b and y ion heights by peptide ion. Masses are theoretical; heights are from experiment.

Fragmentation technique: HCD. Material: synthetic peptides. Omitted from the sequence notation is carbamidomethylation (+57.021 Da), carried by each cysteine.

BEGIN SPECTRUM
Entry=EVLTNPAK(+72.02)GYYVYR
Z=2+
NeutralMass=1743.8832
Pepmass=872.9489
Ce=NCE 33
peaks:
{175.119, 20} <y1>
{229.118, 31} <b2>
{338.182, 9} <y2>
{342.202, 7} <b3>
{437.251, 4} <y3>
{443.250, 3} <b4>
{594.806, 17} <y9++>
{600.314, 8} <y4>
{702.351, 6} <y11++>
{763.377, 6} <y5>
{820.399, 39} <y6>
{1020.515, 20} <y7>
{1091.552, 12} <y8>
{1188.605, 100} <y9>
{1302.648, 29} <y10>
{1403.695, 22} <y11>
{1516.779, 6} <y12>
END SPECTRUM

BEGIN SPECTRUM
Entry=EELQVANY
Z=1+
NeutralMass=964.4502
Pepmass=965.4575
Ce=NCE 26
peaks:
{259.092, 23} <b2>
{296.124, 12} <y2>
{367.161, 6} <y3>
{372.177, 24} <b3>
{466.230, 18} <y4>
{500.235, 88} <b4>
{594.288, 19} <y5>
{599.304, 100} <b5>
{670.341, 60} <b6>
{707.372, 9} <y6>
{784.384, 18} <b7>
END SPECTRUM

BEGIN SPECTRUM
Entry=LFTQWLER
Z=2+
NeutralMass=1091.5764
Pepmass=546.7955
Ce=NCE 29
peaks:
{175.119, 11} <y1>
{261.160, 24} <b2>
{304.162, 8} <y2>
{362.207, 5} <b3>
{366.195, 1} <y5++>
{416.719, 3} <y6++>
{417.246, 13} <y3>
{490.266, 3} <b4>
{603.325, 42} <y4>
{731.383, 22} <y5>
{832.431, 100} <y6>
{979.500, 20} <y7>
END SPECTRUM

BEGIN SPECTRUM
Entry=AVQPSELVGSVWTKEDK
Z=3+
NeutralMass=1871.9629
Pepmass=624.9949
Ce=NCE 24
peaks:
{171.113, 17} <b2>
{262.140, 1} <y2>
{299.171, 21} <b3>
{525.267, 8} <y9++>
{574.801, 5} <y10++>
{620.325, 2} <y5>
{631.343, 5} <y11++>
{695.864, 3} <y12++>
{739.380, 5} <y13++>
{787.907, 100} <y14++>
{806.404, 2} <y6>
{851.936, 29} <y15++>
{1049.526, 3} <y9>
END SPECTRUM

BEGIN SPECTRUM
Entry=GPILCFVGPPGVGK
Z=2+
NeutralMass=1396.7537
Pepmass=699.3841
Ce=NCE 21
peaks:
{147.113, 6} <y1>
{155.081, 16} <b2>
{204.134, 33} <y2>
{268.166, 39} <b3>
{303.203, 3} <y3>
{360.224, 4} <y4>
{381.250, 29} <b4>
{457.277, 8} <y5>
{509.263, 2} <y10++>
{541.280, 21} <b5>
{554.330, 70} <y6>
{565.805, 13} <y11++>
{611.351, 100} <y7>
{622.347, 2} <y12++>
{670.873, 4} <y13++>
{688.349, 19} <b6>
{710.420, 29} <y8>
{787.417, 40} <b7>
{844.439, 27} <b8>
{857.488, 26} <y9>
{941.491, 2} <b9>
{1017.519, 38} <y10>
{1038.544, 1} <b10>
{1095.566, 1} <b11>
{1130.603, 21} <y11>
{1194.634, 12} <b12>
{1243.687, 3} <y12>
{1251.655, 3} <b13>
END SPECTRUM

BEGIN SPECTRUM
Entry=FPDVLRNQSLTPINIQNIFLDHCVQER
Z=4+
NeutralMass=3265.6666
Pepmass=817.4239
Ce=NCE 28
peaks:
{175.119, 7} <y1>
{245.128, 10} <b2>
{304.162, 2} <y2>
{360.155, 8} <b3>
{414.693, 8} <y6++>
{432.220, 5} <y3>
{459.224, 5} <b4>
{472.206, 2} <y7++>
{485.759, 7} <b8++>
{528.748, 3} <y8++>
{529.275, 18} <b9++>
{531.289, 4} <y4>
{585.817, 14} <b10++>
{602.282, 8} <y9++>
{636.341, 25} <b11++>
{658.824, 3} <y10++>
{666.007, 60} <y16+++>
{684.867, 5} <b12++>
{691.319, 9} <y5>
{699.690, 17} <y17+++>
{715.846, 8} <y11++>
{728.409, 3} <b6>
{741.409, 4} <b13++>
{779.875, 17} <y12++>
{798.431, 5} <b14++>
{828.378, 13} <y6>
{836.417, 13} <y13++>
{854.973, 3} <b15++>
{893.439, 42} <y14++>
{899.129, 2} <y22+++>
{936.824, 5} <y23+++>
{943.405, 13} <y7>
{949.981, 12} <y15++>
{969.847, 4} <y24+++>
{970.510, 9} <b8>
{976.023, 2} <b17++>
{998.507, 100} <y16++>
{1008.189, 22} <y25+++>
{1040.540, 12} <y26+++>
{1049.031, 20} <y17++>
{1056.489, 9} <y8>
{1057.542, 5} <b9>
{1105.573, 3} <y18++>
{1106.100, 3} <b19++>
{1149.089, 3} <y19++>
{1170.627, 10} <b10>
{1203.557, 14} <y9>
{1271.674, 21} <b11>
{1316.642, 3} <y10>
{1430.685, 4} <y11>
{1558.743, 3} <y12>
END SPECTRUM

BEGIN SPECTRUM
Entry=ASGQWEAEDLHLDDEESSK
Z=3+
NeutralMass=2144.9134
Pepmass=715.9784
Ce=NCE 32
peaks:
{147.113, 35} <y1>
{159.076, 41} <b2>
{216.098, 13} <b3>
{234.145, 22} <y2>
{321.177, 31} <y3>
{344.156, 20} <b4>
{450.219, 4} <y4>
{530.236, 52} <b5>
{579.262, 16} <y5>
{586.775, 26} <y10++>
{644.289, 18} <y11++>
{694.289, 23} <y6>
{708.810, 23} <y12++>
{744.328, 100} <y13++>
{808.850, 83} <y14++>
{809.316, 62} <y7>
{901.889, 80} <y15++>
{922.400, 76} <y8>
{994.429, 7} <y17++>
{1037.945, 4} <y18++>
{1059.459, 58} <y9>
{1172.543, 20} <y10>
{1287.570, 16} <y11>
{1416.613, 13} <y12>
{1487.650, 16} <y13>
END SPECTRUM

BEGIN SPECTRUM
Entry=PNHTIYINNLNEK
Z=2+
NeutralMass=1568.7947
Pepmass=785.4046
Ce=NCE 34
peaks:
{147.113, 32} <y1>
{212.103, 30} <b2>
{276.155, 30} <y2>
{349.162, 48} <b3>
{390.198, 69} <y3>
{450.210, 41} <b4>
{503.282, 34} <y4>
{534.267, 5} <b9++>
{563.294, 19} <b5>
{617.325, 23} <y5>
{679.857, 13} <y11++>
{726.357, 37} <b6>
{731.368, 51} <y6>
{839.441, 14} <b7>
{844.452, 40} <y7>
{953.484, 12} <b8>
{1007.516, 100} <y8>
{1067.527, 17} <b9>
{1120.600, 59} <y9>
{1221.647, 58} <y10>
{1358.706, 12} <y11>
END SPECTRUM

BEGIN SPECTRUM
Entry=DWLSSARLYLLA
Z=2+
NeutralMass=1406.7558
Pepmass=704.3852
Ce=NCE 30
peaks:
{203.139, 53} <y2>
{302.114, 4} <b2>
{316.223, 4} <y3>
{408.704, 4} <b7++>
{415.198, 7} <b3>
{465.246, 13} <b8++>
{502.230, 3} <b4>
{546.777, 13} <b9++>
{603.319, 8} <b10++>
{748.472, 5} <y6>
{816.400, 11} <b7>
{819.509, 9} <y7>
{906.541, 25} <y8>
{929.484, 21} <b8>
{993.573, 40} <y9>
{1092.547, 59} <b9>
{1205.631, 100} <b10>
END SPECTRUM

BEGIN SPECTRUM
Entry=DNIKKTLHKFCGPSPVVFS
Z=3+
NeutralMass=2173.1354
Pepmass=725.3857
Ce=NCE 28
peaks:
{106.050, 3} <y1>
{230.077, 6} <b2>
{253.118, 56} <y2>
{343.161, 3} <b3>
{352.187, 3} <y3>
{475.775, 2} <b8++>
{548.308, 2} <y5>
{635.340, 5} <y6>
{693.372, 3} <b11++>
{700.399, 2} <b6>
{721.882, 2} <b12++>
{813.483, 3} <b7>
{813.925, 17} <b14++>
{862.451, 3} <b15++>
{911.985, 72} <b16++>
{916.498, 2} <y16++>
{950.542, 3} <b8>
{961.519, 100} <b17++>
{1035.054, 3} <b18++>
END SPECTRUM